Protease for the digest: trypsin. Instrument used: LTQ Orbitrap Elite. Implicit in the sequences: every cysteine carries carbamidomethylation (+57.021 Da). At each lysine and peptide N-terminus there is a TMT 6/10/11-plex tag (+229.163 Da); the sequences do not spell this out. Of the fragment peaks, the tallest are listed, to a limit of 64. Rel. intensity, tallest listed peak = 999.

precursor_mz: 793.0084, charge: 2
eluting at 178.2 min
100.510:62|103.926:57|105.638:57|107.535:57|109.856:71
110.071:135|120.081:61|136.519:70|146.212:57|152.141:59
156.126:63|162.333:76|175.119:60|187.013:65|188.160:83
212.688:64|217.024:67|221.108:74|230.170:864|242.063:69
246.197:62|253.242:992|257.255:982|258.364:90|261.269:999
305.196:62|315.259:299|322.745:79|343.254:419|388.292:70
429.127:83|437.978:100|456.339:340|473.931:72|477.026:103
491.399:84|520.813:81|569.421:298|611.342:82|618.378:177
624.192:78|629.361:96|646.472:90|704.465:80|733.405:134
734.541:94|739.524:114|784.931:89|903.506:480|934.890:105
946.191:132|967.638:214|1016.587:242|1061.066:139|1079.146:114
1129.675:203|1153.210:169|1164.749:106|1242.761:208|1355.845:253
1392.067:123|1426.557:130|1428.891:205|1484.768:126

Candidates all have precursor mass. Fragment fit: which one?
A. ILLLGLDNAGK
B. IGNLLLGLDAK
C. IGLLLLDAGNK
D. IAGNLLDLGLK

Option A, ILLLGLDNAGK. Series b and y, matched ions: 11 for A, 2 for B, 6 for C and 2 for D.

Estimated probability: 99%
Marked peaks: 230.170 is tag ion; 315.259 is a1; 343.254 is b1; 456.339 is b2; 569.421 is b3; 618.378 is y4; 733.405 is y5; 739.524 is b5; 903.506 is y7; 967.638 is b7; 1016.587 is y8; 1129.675 is y9; 1242.761 is y10